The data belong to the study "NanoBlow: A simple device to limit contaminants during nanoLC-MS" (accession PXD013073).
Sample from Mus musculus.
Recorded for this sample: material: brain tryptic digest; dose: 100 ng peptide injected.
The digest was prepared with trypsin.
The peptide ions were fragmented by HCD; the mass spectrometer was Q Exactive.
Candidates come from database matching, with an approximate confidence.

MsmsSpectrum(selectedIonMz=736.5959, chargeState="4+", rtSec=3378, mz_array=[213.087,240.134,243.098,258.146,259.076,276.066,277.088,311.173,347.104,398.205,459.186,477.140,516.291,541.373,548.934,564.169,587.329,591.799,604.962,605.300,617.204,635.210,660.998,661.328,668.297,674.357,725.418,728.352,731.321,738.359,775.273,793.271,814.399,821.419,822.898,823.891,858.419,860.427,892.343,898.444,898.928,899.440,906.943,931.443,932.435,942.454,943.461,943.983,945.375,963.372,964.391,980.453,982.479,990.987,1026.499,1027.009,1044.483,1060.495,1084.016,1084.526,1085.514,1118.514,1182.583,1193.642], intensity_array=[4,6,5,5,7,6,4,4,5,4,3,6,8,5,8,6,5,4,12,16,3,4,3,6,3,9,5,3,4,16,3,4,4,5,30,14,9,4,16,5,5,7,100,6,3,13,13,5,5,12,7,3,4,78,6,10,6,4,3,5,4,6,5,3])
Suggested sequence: VASASGGSC(+57.02)DAPAPAPFNHRPGRPYC(+57.02)PF
P(correct): 0.90
Mods: carbamidomethylation on C9 and carbamidomethylation on C26; Elemental formula: C128H187N39O38S2; Calculated monoisotopic mass: 2942.3341 Da; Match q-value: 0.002; Organism: Mus musculus; Specificity: one end was not made by the enzyme; Order not fixed by the main ion series: V1-S3, A4-C9, P16-F28
Labelled peaks: 822.898 [y13++]; 548.934 [y13+++]; 858.419 [y14++ +A]; 906.943 [y15++ +P]; 604.962 [y15+++]; 942.454 [y16++ +A]; 990.987 [y17++ +P]; 660.998 [y17+++]; 1026.499 [y18++ +A]; 1084.016 [y19++ +D]; 258.146 [b3+ +VAS]; 892.343 [b10+]; 963.372 [b11+ +A]; 898.444 [y15-NH3++]; 982.479 [y17-NH3++]; 240.134 [b3-H2O+]; 311.173 [b4-H2O+]; 398.205 [b5-H2O+]; 945.375 [b11-H2O+]; 1044.483 [b22-NH3++]; 276.066 [internal C(+57.02)D]; 347.104 [internal C(+57.02)DA]; 605.300 [y15+++ M+1]; 661.328 [y17+++ M+1]; 1027.009 [y18++ M+1]; 1084.526 [y19++ M+1]